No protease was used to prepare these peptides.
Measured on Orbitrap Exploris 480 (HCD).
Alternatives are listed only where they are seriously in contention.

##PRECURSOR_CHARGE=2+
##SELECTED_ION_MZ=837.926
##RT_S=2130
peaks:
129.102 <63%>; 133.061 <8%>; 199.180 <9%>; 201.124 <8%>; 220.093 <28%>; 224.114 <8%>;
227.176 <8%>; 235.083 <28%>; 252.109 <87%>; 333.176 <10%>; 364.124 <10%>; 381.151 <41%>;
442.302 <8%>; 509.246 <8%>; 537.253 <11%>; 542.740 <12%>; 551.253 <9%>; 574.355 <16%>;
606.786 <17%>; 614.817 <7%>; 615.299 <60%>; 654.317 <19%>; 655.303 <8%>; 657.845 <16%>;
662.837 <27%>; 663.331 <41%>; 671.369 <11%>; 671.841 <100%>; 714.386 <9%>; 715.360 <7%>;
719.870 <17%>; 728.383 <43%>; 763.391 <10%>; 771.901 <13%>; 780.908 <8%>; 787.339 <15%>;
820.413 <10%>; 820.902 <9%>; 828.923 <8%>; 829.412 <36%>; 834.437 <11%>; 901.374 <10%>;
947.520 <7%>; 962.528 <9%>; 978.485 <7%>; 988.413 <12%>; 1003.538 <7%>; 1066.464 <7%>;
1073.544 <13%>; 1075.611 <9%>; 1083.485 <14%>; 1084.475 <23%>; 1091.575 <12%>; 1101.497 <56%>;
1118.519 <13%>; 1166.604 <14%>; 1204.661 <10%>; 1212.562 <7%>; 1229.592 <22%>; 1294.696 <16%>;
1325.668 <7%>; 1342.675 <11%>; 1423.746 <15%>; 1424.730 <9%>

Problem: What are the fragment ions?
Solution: 133.06: y1; 220.09: y2; 333.18: y3; 574.36: y5; 1003.54: y9; 1166.60: y10; 1294.70: y11; 1423.75: y12; 780.91: y13(2+); 252.11: b2; 381.15: b3; 509.25: b4; 787.34: b6; 901.37: b7; 988.41: b8; 1101.50: b9; 551.25: b9(2+); 1229.59: b10; 615.30: b10(2+); 1342.68: b11; 671.84: b11(2+); 728.38: b12(2+); 771.90: b13(2+); 235.08: b2-NH3; 364.12: b3-NH3; 1083.49: b9-H2O; 1084.48: b9-NH3; 542.74: b9-NH3(2+); 1212.56: b10-NH3; 606.79: b10-NH3(2+); 662.84: b11-H2O(2+); 663.33: b11-NH3(2+); 719.87: b12-NH3(2+); 763.39: b13-NH3(2+); 224.11: a2; 828.92: p-H2O(2+); 829.41: p-NH3(2+); 199.18: int II-CO; 201.12: int SL; 227.18: int II; 442.30: int SLKI

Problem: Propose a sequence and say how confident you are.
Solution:
* NHEKYDNSLKIISN: 99%

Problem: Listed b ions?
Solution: b2, b3, b4, b6, b7, b8, b9, b10, b11, b12 and b13.